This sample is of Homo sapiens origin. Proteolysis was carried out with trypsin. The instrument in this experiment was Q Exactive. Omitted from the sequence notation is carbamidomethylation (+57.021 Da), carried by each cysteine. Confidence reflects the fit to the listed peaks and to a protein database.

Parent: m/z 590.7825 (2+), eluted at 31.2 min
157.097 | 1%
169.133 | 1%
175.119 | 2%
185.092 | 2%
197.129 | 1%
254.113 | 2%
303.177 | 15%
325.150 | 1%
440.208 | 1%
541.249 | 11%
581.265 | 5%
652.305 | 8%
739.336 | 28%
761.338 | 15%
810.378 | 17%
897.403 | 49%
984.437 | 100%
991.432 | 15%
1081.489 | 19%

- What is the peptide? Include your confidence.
  VPSSASAYDQR
Probability: 0.99

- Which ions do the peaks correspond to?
  984.437 y9
897.403 y8
739.336 y6
1081.489 y10
810.378 y7
303.177 y2
541.249 y10^2+
652.305 y5
581.265 y4
175.119 y1
185.092 internal PS
157.097 internal PS-28
197.129 b2
169.133 a2

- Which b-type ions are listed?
  b2.

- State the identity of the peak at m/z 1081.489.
  The peak at m/z 1081.489 is assigned to y10, which represents the last 10 residues (PSSASAYDQR), charge 1+.